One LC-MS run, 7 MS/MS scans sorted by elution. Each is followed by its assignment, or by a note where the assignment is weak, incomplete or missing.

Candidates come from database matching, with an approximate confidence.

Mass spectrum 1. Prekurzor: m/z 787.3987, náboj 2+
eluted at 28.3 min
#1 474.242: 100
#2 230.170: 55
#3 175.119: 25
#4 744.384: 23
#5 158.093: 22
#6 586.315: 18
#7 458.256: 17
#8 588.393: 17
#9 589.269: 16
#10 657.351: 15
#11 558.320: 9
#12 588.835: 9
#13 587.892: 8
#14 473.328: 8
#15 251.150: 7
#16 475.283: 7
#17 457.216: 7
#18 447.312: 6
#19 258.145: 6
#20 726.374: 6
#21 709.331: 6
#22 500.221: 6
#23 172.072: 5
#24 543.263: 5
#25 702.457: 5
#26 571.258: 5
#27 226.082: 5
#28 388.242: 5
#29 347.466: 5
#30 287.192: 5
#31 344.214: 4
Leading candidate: (+229.16)-GGNQASLQN(+0.98)GNAGR
Confidence: fairly confident
Formula: C59[13C]4H105N22[15N]O24
Theoretical neutral mass: 1572.7807 Da
Mass error: +1.3 ppm
Matched intensity: 75%
Taxon: Mus musculus
Peak labels: {"y1-17": 158.093, "int. GN": 172.072, "y1": 175.119, "cleaved tag": 230.170, "b1": 287.192, "b2": 344.214, "y5-17": 457.216, "b3": 458.256, "y5": 474.242, "a4": 558.320, "b4": 586.315, "y6": 589.269, "b5": 657.351, "b6-18": 726.374, "b6": 744.384}

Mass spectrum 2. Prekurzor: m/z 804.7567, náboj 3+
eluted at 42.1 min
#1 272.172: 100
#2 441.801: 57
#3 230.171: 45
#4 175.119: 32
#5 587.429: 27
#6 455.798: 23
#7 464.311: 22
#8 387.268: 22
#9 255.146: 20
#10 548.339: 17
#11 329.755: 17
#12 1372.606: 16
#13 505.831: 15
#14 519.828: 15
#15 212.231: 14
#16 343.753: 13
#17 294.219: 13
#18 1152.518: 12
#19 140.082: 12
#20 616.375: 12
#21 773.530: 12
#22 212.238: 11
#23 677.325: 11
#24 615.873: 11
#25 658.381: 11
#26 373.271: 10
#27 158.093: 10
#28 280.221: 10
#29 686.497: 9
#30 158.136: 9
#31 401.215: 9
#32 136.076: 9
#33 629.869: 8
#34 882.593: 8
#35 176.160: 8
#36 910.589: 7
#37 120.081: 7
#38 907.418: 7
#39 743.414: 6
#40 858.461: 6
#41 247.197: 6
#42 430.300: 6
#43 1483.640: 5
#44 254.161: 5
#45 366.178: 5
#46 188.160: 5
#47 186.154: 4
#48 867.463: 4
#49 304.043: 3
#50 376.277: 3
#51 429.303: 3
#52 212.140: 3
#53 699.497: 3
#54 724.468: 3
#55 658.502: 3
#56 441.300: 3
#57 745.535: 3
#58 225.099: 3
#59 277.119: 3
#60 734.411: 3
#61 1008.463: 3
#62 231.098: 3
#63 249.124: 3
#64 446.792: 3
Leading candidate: (+229.16)-K(+229.16)VSHQGYGSTTEFEEPR with an M+2 precursor
Confidence: confident
Formula: C100[13C]8H166N26[15N]2O34
Theoretical neutral mass: 2409.2330 Da
Matched intensity: 66%
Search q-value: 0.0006
Taxon: Mus musculus
Peak labels: {"F immonium": 120.081, "Y immonium": 136.076, "y1-17": 158.093, "y1": 175.119, "int. SH": 225.099, "cleaved tag": 230.171, "int. TE": 231.098, "int. EF-28": 249.124, "y2-18": 254.161, "y2-17": 255.146, "y2": 272.172, "int. EF": 277.119, "b1^2": 294.219, "b2^2": 343.753, "b3^2": 387.268, "y3": 401.215, "b4-18^2": 446.792, "b4^2": 455.798, "b5^2": 519.828, "b6^2": 548.339, "b1": 587.429, "b7^2": 629.869, "b8^2": 658.381, "a2": 658.502, "y5": 677.325, "b2": 686.497, "b10-18^2": 743.414, "a3": 745.535, "b3": 773.530, "b12-18^2": 858.461, "b12^2": 867.463, "a4": 882.593, "y7": 907.418, "b4": 910.589, "y8": 1008.463, "y10": 1152.518, "y12": 1372.606, "y13-17": 1483.640}

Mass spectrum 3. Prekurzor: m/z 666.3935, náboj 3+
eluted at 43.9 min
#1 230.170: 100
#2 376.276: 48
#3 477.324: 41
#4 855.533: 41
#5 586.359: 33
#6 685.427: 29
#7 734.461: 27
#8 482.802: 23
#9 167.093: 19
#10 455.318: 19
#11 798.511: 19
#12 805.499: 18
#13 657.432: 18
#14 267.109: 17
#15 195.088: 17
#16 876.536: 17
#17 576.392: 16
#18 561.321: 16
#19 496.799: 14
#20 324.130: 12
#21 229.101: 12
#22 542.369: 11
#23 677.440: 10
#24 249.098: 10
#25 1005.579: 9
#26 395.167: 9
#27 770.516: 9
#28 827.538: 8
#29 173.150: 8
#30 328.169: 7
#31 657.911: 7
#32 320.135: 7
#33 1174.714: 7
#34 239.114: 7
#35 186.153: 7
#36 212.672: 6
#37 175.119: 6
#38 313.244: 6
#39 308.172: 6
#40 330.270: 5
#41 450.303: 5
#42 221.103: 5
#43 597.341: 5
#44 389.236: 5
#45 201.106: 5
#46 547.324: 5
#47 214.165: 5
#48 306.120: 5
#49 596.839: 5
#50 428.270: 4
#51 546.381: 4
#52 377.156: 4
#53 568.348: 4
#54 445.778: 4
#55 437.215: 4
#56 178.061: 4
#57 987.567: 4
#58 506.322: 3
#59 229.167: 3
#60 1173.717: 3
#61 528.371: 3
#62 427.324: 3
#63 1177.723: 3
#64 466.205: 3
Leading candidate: K(+229.16)PMVLGHEAAGTVTK(+229.16)
Confidence: fairly confident
Formula: C83[13C]8H155N21[15N]2O24S
Theoretical neutral mass: 1996.1545 Da
Mass error: +2.1 ppm
Matched intensity: 81%
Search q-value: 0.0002
Taxon: Mus musculus
Peak labels: {"int. GH-28": 167.093, "int. GH": 195.088, "int. PM-28": 201.106, "int. PM": 229.101, "cleaved tag": 230.170, "int. HE-28": 239.114, "int. HE-18": 249.098, "int. HE": 267.109, "int. GHE-18": 306.120, "int. LGH": 308.172, "int. GHE": 324.130, "int. PMV": 328.169, "a1": 330.270, "y1": 376.276, "int. GHEA": 395.167, "a2": 427.324, "b6^2": 428.270, "int. LGHE": 437.215, "b2": 455.318, "y2": 477.324, "b7^2": 496.799, "b8^2": 561.321, "b3-18": 568.348, "y3": 576.392, "b3": 586.359, "b9^2": 596.839, "b9^2 isotope": 597.341, "a4": 657.432, "y4": 677.440, "b4": 685.427, "y5": 734.461, "a5": 770.516, "b5": 798.511, "y6": 805.499, "a6": 827.538, "b6": 855.533, "y7": 876.536, "y8-18": 987.567, "y8": 1005.579}

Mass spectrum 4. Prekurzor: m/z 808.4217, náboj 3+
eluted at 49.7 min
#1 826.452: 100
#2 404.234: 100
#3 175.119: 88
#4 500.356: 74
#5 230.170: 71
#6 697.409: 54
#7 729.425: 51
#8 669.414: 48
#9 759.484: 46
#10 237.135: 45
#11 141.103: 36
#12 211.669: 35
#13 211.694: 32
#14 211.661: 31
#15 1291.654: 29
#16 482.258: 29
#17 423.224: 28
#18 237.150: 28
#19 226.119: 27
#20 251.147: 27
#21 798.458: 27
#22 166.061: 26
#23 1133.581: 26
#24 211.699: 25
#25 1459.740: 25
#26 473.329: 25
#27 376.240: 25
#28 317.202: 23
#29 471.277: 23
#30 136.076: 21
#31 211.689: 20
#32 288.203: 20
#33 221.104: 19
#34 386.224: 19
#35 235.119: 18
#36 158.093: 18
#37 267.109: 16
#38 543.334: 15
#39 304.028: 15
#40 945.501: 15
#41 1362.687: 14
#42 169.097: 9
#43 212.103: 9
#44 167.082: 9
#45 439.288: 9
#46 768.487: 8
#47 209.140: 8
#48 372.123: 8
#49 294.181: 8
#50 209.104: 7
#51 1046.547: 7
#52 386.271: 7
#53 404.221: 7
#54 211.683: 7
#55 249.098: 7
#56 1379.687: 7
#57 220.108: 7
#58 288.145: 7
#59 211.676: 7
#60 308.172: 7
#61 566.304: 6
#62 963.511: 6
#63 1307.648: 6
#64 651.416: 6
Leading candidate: (+229.16)-SSPPVEHPAGTSTTDNDVIIR with an M+1 precursor
Confidence: confident
Formula: C100[13C]4H169N28[15N]O37
Theoretical neutral mass: 2421.2339 Da
Matched intensity: 65%
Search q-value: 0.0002
Taxon: Mus musculus
Peak labels: {"int. PA-28": 141.103, "y1-17": 158.093, "int. PA": 169.097, "y1": 175.119, "int. PAG": 226.119, "cleaved tag": 230.170, "int. HP": 235.119, "int. EH-18": 249.098, "int. EH": 267.109, "y2": 288.203, "int. PPV": 294.181, "b1": 317.202, "a2": 376.240, "b2-18": 386.224, "b2": 404.234, "int. PPVE": 423.224, "b7^2": 482.258, "y4": 500.356, "b9^2": 566.304, "a5": 669.414, "b5": 697.409, "y6": 729.425, "a6": 798.458, "b6": 826.452, "y8": 945.501, "b7": 963.511, "y9": 1046.547, "y10": 1133.581, "y12": 1291.654, "y13": 1362.687, "y14": 1459.740}

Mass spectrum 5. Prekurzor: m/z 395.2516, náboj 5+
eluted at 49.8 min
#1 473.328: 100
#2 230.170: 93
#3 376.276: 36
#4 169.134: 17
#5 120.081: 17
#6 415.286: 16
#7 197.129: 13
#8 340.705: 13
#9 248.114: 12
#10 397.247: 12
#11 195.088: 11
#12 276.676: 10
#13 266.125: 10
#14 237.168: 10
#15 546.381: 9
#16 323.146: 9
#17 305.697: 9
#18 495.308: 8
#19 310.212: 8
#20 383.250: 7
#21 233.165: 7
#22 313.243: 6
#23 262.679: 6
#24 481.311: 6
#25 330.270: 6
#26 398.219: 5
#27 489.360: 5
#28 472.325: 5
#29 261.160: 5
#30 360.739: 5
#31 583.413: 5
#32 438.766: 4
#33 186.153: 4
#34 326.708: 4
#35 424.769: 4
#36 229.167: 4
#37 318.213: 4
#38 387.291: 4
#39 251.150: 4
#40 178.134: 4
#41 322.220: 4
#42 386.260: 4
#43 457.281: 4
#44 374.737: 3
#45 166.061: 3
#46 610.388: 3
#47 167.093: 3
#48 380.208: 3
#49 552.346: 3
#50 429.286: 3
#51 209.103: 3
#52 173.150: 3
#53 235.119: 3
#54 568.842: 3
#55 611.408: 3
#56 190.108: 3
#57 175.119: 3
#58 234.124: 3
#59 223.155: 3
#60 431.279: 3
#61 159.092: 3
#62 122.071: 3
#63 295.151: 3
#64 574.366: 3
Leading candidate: IGAHGK(+229.16)PVIFLHPK(+229.16)
Confidence: tentative
Peak labels: {"F immonium": 120.081, "b4^2": 190.108, "cleaved tag": 230.170, "y2^2": 237.168, "int. GAH": 266.125, "y3^2": 305.697, "int. PVI": 310.212, "int. GAHG": 323.146, "y1": 376.276, "b6^2": 397.247, "int. FLH": 398.219, "int. PVIF": 457.281, "y2": 473.328, "b8^2": 495.308, "int. HGK(+229.16)": 552.346, "y3": 610.388, "int. GK(+229.16)PV": 611.408}

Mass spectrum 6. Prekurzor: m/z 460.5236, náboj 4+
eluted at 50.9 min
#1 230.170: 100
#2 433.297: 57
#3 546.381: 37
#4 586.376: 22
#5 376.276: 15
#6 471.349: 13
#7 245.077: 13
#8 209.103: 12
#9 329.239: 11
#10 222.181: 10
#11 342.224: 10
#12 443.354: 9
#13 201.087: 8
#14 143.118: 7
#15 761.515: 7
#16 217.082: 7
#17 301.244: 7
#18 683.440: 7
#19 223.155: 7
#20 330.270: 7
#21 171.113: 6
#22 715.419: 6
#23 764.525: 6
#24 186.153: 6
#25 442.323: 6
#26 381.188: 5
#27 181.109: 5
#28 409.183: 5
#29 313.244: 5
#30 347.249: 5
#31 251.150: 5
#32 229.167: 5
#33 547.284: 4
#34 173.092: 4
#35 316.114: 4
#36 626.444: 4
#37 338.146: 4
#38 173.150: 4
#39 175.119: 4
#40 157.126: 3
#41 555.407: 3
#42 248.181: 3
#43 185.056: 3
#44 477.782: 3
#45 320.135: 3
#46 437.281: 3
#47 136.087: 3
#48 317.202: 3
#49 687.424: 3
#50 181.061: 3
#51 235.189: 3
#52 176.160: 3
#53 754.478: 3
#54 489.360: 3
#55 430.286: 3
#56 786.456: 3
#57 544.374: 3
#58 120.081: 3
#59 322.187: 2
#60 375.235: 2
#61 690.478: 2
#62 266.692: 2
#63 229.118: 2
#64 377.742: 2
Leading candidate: K(+229.16)LDEAVAEAHLGK(+229.16)
Confidence: confident
Formula: C76[13C]8H141N19[15N]2O24
Theoretical neutral mass: 1838.0667 Da
Mass error: -0.8 ppm
Matched intensity: 60%
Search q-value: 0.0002
Peak labels: {"cleaved tag": 230.170, "int. DEA": 316.114, "int. EAH-18": 320.135, "int. AHL": 322.187, "a1": 330.270, "int. EAH": 338.146, "y4^2": 342.224, "y1": 376.276, "y5^2": 377.742, "int. AEAH": 409.183, "y2": 433.297, "a2": 443.354, "b2": 471.349, "y7^2": 477.782, "y3": 546.381, "b3": 586.376, "y4": 683.440, "a4": 687.424, "b4": 715.419, "y5": 754.478, "b5": 786.456}

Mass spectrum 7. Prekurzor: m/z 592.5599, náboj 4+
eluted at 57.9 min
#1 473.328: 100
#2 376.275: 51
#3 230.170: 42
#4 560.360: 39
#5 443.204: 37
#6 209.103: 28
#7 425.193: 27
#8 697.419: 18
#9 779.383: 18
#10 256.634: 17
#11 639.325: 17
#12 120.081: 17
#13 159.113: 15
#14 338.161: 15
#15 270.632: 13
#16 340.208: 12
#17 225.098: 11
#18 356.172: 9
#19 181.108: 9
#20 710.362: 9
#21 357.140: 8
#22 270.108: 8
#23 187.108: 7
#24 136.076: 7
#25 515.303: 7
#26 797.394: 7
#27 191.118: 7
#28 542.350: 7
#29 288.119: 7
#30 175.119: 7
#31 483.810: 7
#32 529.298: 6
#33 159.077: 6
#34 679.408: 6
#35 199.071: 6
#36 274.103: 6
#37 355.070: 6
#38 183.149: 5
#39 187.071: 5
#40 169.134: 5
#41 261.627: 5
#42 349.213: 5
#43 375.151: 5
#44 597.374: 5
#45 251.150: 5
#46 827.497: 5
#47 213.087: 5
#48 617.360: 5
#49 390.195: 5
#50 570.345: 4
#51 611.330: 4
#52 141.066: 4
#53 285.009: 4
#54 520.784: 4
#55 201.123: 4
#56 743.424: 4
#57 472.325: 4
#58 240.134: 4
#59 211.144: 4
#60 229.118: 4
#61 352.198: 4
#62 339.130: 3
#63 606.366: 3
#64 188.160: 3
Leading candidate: HAFSPVASVESASGETLHSPK(+229.16)
Confidence: confident
Formula: C101[13C]4H164N27[15N]O34
Theoretical neutral mass: 2366.2069 Da
Mass error: +1.5 ppm
Matched intensity: 80%
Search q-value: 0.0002
Taxon: Mus musculus
Peak labels: {"F immonium": 120.081, "int. AS-18": 141.066, "int. AS": 159.077, "int. SV-28": 159.113, "a2": 181.108, "int. GE": 187.071, "int. SV": 187.108, "int. VE-28": 201.123, "b2": 209.103, "int. HS": 225.098, "int. VE": 229.118, "cleaved tag": 230.170, "int. LH": 251.150, "b5-18^2": 261.627, "int. ESA-18": 270.108, "b5^2": 270.632, "int. SGE": 274.103, "int. ESA": 288.119, "b3-18": 338.161, "y4-18^2": 340.208, "y4^2": 349.213, "int. TLH": 352.198, "b3": 356.172, "int. ESAS": 375.151, "y1": 376.275, "b8-18^2": 390.195, "b4-18": 425.193, "b4": 443.204, "y2": 473.328, "y3-18": 542.350, "y3": 560.360, "a6": 611.330, "b6": 639.325, "y4-18": 679.408, "y4": 697.419, "b7": 710.362, "b8-18": 779.383, "b8": 797.394}

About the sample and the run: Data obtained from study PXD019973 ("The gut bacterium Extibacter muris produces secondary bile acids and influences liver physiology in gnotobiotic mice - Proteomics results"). Sample: Mus musculus. Conditions of this sample: material: liver. For digestion, trypsin was used. Instrument: Q Exactive HF.